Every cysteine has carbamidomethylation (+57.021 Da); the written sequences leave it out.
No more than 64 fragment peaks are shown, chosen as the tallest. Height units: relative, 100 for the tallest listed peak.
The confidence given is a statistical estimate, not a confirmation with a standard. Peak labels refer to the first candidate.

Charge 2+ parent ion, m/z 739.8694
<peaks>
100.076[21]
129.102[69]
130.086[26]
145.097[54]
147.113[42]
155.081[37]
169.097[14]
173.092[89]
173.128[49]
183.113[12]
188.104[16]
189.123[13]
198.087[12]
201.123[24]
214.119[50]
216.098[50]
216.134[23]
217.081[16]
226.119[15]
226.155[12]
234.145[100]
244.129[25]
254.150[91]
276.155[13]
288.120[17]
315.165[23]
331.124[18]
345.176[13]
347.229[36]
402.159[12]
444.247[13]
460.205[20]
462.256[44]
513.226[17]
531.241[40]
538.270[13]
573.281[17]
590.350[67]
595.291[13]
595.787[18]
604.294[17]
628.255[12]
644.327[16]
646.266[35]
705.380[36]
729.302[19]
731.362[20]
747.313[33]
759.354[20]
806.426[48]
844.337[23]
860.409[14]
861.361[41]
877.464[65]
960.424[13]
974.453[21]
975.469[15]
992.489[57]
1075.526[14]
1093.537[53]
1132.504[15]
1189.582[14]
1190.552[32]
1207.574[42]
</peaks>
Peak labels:
* 234.15 = y_2
* 254.15 = b_3-H2O
* 173.09 = b_2
* 129.10 = y_1-H2O
* 590.35 = y_5
* 877.46 = y_8
* 992.49 = y_9
* 145.10 = a_2
* 1093.54 = y_10
* 214.12 = int. VN
* 216.10 = int. NT
* 173.13 = int. TV-CO
* 806.43 = y_7
* 462.26 = y_4
* 1207.57 = y_11
* 147.11 = y_1
* 155.08 = b_2-H2O
* 705.38 = y_6
* 347.23 = y_3
* 1190.55 = y_11-NH3
* 130.09 = y_1-NH3
* 244.13 = int. DK
* 201.12 = int. TV
* 315.17 = int. TVN
* 216.13 = y_2-H2O
* 460.21 = int. TDKD
* 731.36 = p-NH3++
* 331.12 = int. NTD
* 595.79 = y_11-H2O++ M+1
* 604.29 = y_11++
* 288.12 = int. TDA
* 217.08 = int. TD
* 188.10 = int. NT-CO
* 1132.50 = b_11
* 975.47 = y_9-NH3
* 1075.53 = y_10-H2O
* 595.29 = y_11-H2O++
* 538.27 = y_10-H2O++
* 345.18 = int. TDK
* 444.25 = y_4-H2O
* 402.16 = int. NTDA
* 183.11 = int. TV-H2O
* 198.09 = int. NT-H2O
Possible sequences:
#1 ATVNTDATDKDISK (firm, 99%)
Mods: none; Elemental formula: C60H103N17O26; Explained intensity: 78%; Cleavages seen: 12 of 13; Measured neutral mass: 1477.724 Da

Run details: Conditions of this sample: run type: standard. Fragmented using HCD. These are synthetic peptides, not a digest.